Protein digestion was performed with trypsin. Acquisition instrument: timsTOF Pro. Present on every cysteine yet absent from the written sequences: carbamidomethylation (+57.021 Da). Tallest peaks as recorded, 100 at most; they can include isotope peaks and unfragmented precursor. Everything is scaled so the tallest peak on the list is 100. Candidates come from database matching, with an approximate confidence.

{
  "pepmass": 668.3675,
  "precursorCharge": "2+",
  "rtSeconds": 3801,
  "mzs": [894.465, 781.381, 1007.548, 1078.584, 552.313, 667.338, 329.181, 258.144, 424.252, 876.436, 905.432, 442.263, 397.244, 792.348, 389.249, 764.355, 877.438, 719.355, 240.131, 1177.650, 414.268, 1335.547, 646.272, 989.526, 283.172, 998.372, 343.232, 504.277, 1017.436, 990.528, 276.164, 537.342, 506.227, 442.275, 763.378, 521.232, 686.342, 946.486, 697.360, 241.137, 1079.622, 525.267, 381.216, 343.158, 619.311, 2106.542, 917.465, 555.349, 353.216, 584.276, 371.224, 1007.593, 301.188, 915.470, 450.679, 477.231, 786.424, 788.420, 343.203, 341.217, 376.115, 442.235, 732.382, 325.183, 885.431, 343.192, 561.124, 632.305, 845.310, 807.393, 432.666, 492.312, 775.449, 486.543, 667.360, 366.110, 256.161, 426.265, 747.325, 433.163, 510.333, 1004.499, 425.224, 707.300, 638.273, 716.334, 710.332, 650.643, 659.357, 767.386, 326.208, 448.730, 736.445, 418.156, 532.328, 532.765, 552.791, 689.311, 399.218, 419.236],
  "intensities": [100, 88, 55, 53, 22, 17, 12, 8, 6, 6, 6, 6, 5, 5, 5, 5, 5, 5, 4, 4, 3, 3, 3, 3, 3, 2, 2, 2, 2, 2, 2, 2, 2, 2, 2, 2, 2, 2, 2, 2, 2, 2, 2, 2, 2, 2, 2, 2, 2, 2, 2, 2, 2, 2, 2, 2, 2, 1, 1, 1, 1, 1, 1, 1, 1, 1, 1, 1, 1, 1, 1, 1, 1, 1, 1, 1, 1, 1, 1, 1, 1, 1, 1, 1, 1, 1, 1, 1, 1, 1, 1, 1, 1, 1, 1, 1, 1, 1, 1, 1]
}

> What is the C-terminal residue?
It is arginine (R).

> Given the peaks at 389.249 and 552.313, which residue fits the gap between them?
The gap amounts to 163.064; the matching residue is tyrosine (Y) at residue mass 163.063.

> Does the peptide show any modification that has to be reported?
No, none.

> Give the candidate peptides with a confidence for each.
ASVALINDYITR
Posterior probability: 99%

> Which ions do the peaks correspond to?
* 894.465 = y(7)+
* 781.381 = y(6)+
* 1007.548 = y(8)+
* 1078.584 = y(9)+
* 552.313 = y(4)+
* 329.181 = b(4)+
* 258.144 = b(3)+
* 424.252 = b(5)-H2O+
* 442.263 = b(5)+
* 389.249 = y(3)+
* 764.355 = y(6)-NH3+
* 240.131 = b(3)-H2O+
* 1177.650 = y(10)+
* 414.268 = a(5)+
* 504.277 = y(8)++
* 276.164 = y(2)+
* 537.342 = b(6)-H2O+
* 763.378 = y(6)-H2O+
* 343.158 = IND internal
* 555.349 = b(6)+
* 301.188 = a(4)+
* 341.217 = LIN internal
* 659.357 = precursor-H2O++
* 767.386 = b(8)-NH3+

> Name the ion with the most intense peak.
The signal at m/z 894.465 corresponds to y(7)+, namely the last 7 residues (INDYITR), charge 1+.

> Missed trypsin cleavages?
No missed sites.

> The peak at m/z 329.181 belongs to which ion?
The ion observed at m/z 329.181 is b(4)+. It represents the first 4 residues (ASVA), charge 1+.

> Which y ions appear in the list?
y2, y3, y4, y6, y7, y8, y9 and y10.